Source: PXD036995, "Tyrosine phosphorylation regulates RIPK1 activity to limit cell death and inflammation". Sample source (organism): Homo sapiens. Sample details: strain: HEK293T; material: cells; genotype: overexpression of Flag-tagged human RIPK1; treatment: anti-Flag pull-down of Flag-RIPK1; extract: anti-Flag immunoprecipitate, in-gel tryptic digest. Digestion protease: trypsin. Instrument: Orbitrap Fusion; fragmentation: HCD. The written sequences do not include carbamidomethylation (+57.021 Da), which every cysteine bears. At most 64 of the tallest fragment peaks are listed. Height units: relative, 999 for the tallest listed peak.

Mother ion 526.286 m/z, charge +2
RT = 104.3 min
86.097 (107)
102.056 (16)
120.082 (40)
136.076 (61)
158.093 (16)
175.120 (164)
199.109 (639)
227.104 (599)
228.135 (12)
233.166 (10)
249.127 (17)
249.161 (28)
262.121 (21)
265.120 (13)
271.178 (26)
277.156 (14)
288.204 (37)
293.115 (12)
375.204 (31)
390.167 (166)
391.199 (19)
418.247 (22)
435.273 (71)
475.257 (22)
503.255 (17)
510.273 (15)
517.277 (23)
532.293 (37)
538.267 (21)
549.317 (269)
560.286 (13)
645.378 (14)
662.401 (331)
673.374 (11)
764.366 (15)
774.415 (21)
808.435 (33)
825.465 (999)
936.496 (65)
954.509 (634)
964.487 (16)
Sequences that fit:
#1 PEYLNFIR (0.99)
Mods: none; Theoretical neutral mass: 1050.5498 Da; Explained intensity: 98%; Bond coverage: 7 of 7; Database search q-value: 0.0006; Neutral mass: 1050.557 Da; Termini: one end was not made by the enzyme; Order taken from the database: none
Explained peaks:
- y(6), 825.465
- a(2), 199.109
- y(7), 954.509
- b(2), 227.104
- y(5), 662.401
- y(4), 549.317
- b(3), 390.167
- y(1), 175.120
- immonium L/I, 86.097
- y(3), 435.273
- y(7)-H2O, 936.496
- immonium Y, 136.076
- immonium F, 120.082
- y(4)-NH3, 532.293
- y(2), 288.204
- y(6)-NH3, 808.435
- LNF internal, 375.204
- YL-CO internal, 249.161
- y(2)-NH3, 271.178
- precursor-H2O^2+, 517.277
- a(4), 475.257
- y(3)-NH3, 418.247
- NF internal, 262.121
- YLNF internal, 538.267
- YLN internal, 391.199
- b(4), 503.255
- y(1)-NH3, 158.093
- immonium E, 102.056
- b(6), 764.366
- y(5)-NH3, 645.378
- YL internal, 277.156
- EY-CO internal, 265.120
- EY internal, 293.115
- LN internal, 228.135